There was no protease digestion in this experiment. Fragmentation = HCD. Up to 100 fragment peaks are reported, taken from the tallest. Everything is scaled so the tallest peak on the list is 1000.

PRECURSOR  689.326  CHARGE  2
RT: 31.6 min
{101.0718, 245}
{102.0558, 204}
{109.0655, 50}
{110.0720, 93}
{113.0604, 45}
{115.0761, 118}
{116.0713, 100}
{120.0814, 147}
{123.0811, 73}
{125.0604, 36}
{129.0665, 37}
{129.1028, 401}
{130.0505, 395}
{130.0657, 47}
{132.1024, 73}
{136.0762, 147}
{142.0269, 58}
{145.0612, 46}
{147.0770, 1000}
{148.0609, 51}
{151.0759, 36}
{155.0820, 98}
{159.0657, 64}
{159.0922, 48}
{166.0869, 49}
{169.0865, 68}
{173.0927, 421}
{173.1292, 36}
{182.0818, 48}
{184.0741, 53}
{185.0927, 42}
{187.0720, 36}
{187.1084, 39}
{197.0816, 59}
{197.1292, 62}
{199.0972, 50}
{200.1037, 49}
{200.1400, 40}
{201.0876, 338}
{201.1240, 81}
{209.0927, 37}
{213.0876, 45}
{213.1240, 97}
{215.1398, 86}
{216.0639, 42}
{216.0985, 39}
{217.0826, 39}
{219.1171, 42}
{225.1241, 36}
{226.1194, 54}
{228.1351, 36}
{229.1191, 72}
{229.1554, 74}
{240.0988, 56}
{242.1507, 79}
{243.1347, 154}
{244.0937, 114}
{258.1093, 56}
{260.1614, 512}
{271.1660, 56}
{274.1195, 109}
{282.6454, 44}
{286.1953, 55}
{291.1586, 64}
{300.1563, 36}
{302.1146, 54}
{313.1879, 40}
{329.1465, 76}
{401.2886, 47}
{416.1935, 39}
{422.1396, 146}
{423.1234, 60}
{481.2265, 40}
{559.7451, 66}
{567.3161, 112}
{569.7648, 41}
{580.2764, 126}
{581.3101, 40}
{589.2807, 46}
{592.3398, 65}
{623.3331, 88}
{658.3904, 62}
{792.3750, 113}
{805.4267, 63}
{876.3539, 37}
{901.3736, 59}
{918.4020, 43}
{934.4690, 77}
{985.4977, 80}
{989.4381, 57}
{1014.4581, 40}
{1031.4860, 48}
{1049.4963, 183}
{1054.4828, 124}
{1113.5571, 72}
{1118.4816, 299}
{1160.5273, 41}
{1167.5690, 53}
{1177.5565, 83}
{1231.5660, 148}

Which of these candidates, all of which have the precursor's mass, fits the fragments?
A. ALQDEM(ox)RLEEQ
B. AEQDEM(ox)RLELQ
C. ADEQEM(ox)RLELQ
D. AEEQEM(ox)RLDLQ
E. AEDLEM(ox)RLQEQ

AEQDEM(ox)RLELQ, labeled B. b and y ion matches: 3 for A, 15 for B, 11 for C, 8 for D and 5 for E.

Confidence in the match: 0.99
Identified fragments: 147.0770: y1; 260.1614: y2; 658.3904: y5; 805.4267: y6; 934.4690: y7; 1049.4963: y8; 1177.5565: y9; 589.2807: y9²⁺; 201.0876: b2; 329.1465: b3; 876.3539: b7; 989.4381: b8; 1118.4816: b9; 559.7451: b9²⁺; 1231.5660: b10; 129.0665: y1-H2O; 130.0505: y1-NH3; 242.1507: y2-H2O; 243.1347: y2-NH3; 985.4977: y8-CH4SO; 1031.4860: y8-H2O; 1113.5571: y9-CH4SO; 1160.5273: y9-NH3; 580.2764: y9-H2O²⁺; 1054.4828: b9-CH4SO; 1167.5690: b10-CH4SO; 173.0927: a2; 216.0985: int(QD-CO); 240.0988: int(EQ-H2O); 244.0937: int(QD); 258.1093: int(EQ); 101.0718: imm(Q); 102.0558: imm(E)